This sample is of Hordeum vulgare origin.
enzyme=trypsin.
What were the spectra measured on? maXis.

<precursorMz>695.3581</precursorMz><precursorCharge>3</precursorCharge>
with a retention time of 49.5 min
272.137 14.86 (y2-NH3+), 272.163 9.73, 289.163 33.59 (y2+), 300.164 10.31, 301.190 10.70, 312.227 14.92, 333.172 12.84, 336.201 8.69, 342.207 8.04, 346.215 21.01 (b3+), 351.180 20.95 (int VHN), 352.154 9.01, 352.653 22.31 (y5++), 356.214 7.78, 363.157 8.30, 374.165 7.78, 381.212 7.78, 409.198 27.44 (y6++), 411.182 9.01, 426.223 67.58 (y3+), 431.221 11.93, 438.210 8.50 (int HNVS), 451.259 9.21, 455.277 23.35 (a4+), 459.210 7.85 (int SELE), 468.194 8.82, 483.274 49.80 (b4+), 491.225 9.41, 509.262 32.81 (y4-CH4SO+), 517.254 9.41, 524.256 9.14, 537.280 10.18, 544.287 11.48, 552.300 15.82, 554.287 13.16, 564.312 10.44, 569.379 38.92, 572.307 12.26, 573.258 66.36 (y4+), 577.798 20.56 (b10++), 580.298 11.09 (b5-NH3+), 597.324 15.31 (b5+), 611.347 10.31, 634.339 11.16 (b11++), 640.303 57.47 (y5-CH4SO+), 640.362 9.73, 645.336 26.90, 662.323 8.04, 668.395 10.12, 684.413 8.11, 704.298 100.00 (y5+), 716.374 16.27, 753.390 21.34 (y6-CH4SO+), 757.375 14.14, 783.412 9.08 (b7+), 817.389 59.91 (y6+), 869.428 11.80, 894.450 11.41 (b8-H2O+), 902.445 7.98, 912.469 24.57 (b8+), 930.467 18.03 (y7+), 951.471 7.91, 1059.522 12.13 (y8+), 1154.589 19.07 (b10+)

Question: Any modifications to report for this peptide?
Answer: Reportable modification: yes; oxidation on M14.

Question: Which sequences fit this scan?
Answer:
#1 FVVHNVSELELLMM[+15.9949]HNR | secure, 98%